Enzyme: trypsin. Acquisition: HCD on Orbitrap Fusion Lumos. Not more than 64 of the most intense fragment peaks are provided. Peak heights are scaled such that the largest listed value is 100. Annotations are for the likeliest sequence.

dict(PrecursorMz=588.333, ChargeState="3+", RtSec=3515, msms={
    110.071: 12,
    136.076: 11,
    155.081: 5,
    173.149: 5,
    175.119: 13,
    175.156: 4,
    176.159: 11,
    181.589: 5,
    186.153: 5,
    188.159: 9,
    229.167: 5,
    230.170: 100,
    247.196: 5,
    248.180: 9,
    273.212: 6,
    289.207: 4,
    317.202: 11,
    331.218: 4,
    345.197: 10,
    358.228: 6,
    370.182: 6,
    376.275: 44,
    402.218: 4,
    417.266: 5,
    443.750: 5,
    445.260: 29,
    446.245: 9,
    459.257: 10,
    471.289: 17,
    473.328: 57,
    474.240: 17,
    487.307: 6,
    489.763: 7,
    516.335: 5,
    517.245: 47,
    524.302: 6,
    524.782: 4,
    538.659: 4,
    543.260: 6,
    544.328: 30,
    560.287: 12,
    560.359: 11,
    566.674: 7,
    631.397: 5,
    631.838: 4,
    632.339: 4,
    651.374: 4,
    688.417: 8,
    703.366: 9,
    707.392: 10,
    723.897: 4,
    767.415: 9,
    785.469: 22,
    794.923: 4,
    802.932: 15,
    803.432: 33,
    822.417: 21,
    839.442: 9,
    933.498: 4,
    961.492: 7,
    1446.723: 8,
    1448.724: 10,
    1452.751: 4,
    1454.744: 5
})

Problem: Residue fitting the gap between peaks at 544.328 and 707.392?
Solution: A gap of 163.064 fits tyrosine (Y), residue mass 163.063.

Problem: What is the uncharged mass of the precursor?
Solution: Multiplying (m/z − 1.00728) by 3 gives a neutral mass of 1761.977 Da.

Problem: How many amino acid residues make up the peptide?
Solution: The peptide has 13 residues.

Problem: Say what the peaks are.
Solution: 376.275 (y1), 473.328 (y2), 560.359 (y3), 631.397 (y4), 688.417 (y5), 785.469 (y6), 471.289 (y7 2+), 723.897 (y12 2+), 317.202 (b1), 445.260 (b3), 544.328 (b4), 707.392 (b5), 822.417 (b6), 489.763 (b7 2+), 961.492 (b7-NH3), 289.207 (a1), 417.266 (a3), 516.335 (a4), 136.076 (immonium Y), 230.170 (tag ion)

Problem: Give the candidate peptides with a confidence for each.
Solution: (tmt)-SGAVYDRPGASPK(tmt), probability 99%

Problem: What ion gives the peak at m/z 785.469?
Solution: The peak at m/z 785.469 belongs to y6, i.e. the last 6 residues (PGASPK), charge 1+.

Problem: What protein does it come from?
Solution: Nucleoporin 160 (NUP160, A0A8D1CR42), residues 1160 to 1172 (shared; other genes: 3).

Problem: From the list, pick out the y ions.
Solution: y1, y2, y3, y4, y5, y6, y7 and y12.